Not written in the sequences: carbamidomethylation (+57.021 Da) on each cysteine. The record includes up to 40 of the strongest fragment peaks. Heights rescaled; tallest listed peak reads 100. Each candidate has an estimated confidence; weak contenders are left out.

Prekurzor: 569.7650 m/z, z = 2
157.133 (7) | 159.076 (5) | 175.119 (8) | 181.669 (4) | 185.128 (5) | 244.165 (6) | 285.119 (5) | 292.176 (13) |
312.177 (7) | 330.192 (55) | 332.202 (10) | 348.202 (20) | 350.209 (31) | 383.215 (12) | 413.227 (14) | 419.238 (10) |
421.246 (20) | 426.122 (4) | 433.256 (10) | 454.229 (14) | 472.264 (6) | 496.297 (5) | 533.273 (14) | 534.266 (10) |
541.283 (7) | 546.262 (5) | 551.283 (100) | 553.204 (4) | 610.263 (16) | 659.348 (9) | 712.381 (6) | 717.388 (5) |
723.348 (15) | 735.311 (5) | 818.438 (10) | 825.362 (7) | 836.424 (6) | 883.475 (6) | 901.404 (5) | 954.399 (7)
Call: LAEFCENGAK 0.60; alternatively something else 0.40
Ions assigned:
a2: 157.13
b2: 185.13
y7: 825.36
y8: 954.40

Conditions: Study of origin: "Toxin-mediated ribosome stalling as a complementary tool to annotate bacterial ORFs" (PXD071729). Origin (species): Mycobacterium tuberculosis H37Rv. Protease: trypsin. Which instrument? Orbitrap Eclipse.